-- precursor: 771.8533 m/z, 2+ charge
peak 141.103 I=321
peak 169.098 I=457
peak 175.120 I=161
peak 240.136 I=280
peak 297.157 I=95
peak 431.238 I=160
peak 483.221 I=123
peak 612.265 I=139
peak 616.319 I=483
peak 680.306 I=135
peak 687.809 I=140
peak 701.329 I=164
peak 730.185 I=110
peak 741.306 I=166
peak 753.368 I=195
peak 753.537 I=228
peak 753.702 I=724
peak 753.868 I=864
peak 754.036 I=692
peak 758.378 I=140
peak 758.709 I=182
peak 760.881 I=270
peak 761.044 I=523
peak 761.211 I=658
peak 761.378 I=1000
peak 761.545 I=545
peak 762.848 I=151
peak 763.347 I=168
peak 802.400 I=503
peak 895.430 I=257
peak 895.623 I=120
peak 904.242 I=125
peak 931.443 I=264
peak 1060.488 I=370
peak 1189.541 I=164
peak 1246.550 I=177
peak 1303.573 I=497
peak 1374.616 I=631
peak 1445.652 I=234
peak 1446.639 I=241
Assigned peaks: 141.103 = a2, 169.098 = b2, 175.120 = y1, 240.136 = b3, 297.157 = b4, 431.238 = y3, 483.221 = b6, 612.265 = b7, 616.319 = y5, 687.809 = y12²⁺, 741.306 = b8, 762.848 = precursor-H2O²⁺, 763.347 = precursor-NH3²⁺, 802.400 = y6, 931.443 = y7, 1060.488 = y8, 1189.541 = y9, 1246.550 = y10, 1303.573 = y11, 1374.616 = y12, 1445.652 = y13
Putative IDs:
  PAAGGEEEWGQQQR - very high
PTMs: none
Chemical formula: C64H95N21O24
Calculated monoisotopic mass: 1541.6859 Da
Precursor error: +4.0 ppm
Intensity explained: 44%
Order not shown by the fragments: G10-Q11

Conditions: Biological source: Homo sapiens. Fragmentation type: HCD.